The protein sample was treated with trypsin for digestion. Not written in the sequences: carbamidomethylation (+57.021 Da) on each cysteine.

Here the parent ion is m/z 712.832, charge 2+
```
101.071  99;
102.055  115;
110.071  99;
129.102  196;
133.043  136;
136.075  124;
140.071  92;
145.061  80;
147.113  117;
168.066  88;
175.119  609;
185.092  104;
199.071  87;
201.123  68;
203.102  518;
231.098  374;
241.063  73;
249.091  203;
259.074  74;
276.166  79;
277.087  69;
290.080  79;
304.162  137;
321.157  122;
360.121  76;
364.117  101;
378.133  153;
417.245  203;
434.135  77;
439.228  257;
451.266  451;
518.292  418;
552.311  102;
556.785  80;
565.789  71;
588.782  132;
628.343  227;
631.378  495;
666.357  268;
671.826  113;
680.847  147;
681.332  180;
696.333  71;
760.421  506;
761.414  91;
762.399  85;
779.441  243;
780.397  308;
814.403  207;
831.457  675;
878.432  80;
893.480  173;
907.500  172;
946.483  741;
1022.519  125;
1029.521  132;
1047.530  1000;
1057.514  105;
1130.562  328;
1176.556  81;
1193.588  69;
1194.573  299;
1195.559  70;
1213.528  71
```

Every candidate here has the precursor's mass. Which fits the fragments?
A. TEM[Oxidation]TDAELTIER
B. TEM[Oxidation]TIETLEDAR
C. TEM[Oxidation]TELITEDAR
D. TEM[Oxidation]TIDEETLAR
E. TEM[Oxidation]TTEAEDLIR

The peptide is TEM[Oxidation]TDAELTIER (A). b and y ions with a match: 12 for A, 6 for B, 6 for C, 6 for D and 6 for E.

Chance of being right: 99%
Peak assignments:
- 102.055: immonium E
- 175.119: y1
- 203.102: a2
- 231.098: b2
- 249.091: internal-M[Oxidation]T
- 259.074: internal-EM[Oxidation]-H2O
- 277.087: internal-EM[Oxidation]
- 304.162: y2
- 360.121: b3-H2O
- 364.117: internal-M[Oxidation]TD
- 378.133: b3
- 417.245: y3
- 518.292: y4
- 588.782: y10-H2O++
- 631.378: y5
- 760.421: y6
- 831.457: y7
- 946.483: y8
- 1029.521: y9-H2O
- 1047.530: y9
- 1130.562: y10-CH4SO
- 1176.556: y10-H2O
- 1194.573: y10